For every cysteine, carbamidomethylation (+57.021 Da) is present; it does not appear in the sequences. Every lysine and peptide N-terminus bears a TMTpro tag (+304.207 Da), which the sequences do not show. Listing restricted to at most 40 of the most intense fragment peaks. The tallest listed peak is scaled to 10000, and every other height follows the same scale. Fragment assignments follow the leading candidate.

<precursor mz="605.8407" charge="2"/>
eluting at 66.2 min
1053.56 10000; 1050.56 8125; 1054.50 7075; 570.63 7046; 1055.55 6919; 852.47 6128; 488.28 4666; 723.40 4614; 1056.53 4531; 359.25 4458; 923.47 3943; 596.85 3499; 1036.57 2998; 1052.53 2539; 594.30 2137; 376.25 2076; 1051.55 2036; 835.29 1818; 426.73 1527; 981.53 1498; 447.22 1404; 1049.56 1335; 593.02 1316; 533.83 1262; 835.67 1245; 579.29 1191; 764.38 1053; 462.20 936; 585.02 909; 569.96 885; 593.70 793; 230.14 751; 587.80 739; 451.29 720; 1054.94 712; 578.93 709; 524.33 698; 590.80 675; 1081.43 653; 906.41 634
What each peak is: 359.25 -> y3 +ALR, 488.28 -> y4 +E, 764.38 -> y6 +FE, 835.29 -> y7 +A, 376.25 -> b1 +A, 447.22 -> b2 +A, 594.30 -> b3 +F, 723.40 -> b4 +E, 852.47 -> b5 +E, 923.47 -> b6 +A, 1036.57 -> b7 +L, 906.41 -> b6-NH3, 596.85 -> parent-H2O++
Proposed peptide: AAFEEALR (almost certain, 99%)
PTMs: only the fixed ones | Monoisotopic mass: 1209.6678 Da | Explained intensity: 37% | Organism: Streptomyces formicae | Measured neutral mass: 1209.667 Da

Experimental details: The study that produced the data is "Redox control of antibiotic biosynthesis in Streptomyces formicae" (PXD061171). The origin of the sample is Streptomyces formicae. Recorded for this sample: material: whole-cell biomass; medium: SFM agar; time: 5 days growth. The proteins were cleaved with trypsin. The spectra come from Orbitrap Eclipse, and fragmentation was by CID. Expect fragment mass errors of up to 0.5 m/z.